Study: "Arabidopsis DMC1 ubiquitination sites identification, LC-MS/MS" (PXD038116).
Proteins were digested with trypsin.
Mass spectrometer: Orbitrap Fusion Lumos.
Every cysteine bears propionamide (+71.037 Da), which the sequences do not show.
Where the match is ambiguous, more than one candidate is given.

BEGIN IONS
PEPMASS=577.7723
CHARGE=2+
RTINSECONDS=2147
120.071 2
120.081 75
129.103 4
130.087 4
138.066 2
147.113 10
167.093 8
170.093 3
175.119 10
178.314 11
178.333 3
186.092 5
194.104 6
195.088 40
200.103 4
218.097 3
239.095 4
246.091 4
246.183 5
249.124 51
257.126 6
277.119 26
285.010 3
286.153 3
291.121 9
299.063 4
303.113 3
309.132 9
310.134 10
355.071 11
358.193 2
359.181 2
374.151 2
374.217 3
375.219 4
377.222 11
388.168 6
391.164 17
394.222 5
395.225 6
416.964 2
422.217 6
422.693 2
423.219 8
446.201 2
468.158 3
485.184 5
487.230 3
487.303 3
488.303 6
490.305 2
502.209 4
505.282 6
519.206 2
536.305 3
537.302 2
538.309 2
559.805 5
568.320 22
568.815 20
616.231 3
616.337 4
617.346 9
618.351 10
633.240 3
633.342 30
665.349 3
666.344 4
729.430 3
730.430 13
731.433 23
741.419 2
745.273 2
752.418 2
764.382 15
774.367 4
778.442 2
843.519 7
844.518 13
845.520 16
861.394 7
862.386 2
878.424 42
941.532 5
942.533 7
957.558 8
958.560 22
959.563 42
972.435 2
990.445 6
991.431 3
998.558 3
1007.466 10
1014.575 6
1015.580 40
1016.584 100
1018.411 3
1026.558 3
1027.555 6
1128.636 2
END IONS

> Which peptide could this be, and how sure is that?
FENMGAQMVK
Match probability: 0.99
Competing matches: none

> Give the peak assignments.
147.113 → y_1
246.183 → y_2
377.222 → y_3
505.282 → y_4
633.342 → y_6
764.382 → y_7
878.424 → y_8
1007.466 → y_9
277.119 → b_2
391.164 → b_3
129.103 → y_1-18
130.087 → y_1-17
861.394 → y_8-17
990.445 → y_9-17
633.240 → b_6-17
249.124 → a_2
257.126 → GAQ internal
303.113 → NMG internal
374.151 → NMGA internal
388.168 → MGAQ internal
120.081 → imm F